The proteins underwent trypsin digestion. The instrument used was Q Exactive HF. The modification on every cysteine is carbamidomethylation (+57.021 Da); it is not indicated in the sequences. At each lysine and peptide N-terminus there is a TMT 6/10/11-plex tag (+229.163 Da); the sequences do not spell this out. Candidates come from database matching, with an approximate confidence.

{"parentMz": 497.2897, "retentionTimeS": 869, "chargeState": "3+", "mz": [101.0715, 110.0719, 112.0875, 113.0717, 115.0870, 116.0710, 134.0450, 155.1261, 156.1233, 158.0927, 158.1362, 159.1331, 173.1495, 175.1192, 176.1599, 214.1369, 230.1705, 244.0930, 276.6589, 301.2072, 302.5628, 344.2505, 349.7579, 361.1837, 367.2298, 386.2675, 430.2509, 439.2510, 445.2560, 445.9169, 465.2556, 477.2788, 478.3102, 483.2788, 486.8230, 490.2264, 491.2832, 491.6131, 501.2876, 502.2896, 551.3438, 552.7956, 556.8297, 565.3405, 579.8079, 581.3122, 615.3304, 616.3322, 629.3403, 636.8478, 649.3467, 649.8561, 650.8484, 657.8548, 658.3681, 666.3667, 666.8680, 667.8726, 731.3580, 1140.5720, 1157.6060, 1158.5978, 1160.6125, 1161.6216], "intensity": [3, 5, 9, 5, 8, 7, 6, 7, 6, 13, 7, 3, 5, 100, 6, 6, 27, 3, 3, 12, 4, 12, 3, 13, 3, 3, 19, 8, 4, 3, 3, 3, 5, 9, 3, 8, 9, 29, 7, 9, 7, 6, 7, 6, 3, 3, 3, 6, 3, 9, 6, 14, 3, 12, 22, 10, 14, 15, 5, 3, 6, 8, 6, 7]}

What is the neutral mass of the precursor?
1488.847 Da, the result of (m/z minus 1.00728) times 3.

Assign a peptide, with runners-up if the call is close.
RKQEEADR
Reliability: 0.95

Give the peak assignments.
- y(1) +R, 175.1192
- y(3) +AD, 361.1837
- y(4) +E, 490.2264
- y(7)²⁺ +KQE, 552.7956
- b(1) +R, 386.2675
- b(5)²⁺, 565.3405
- b(7)²⁺ +AD, 658.3681
- y(1)-NH3, 158.0927
- b(5)-NH3²⁺, 556.8297
- b(7)-NH3²⁺, 649.8561
- precursor-H2O³⁺, 491.2832
- precursor-NH3³⁺, 491.6131
- immonium Q, 101.0715
- immonium R-NH3, 112.0875
- intact tag, 230.1705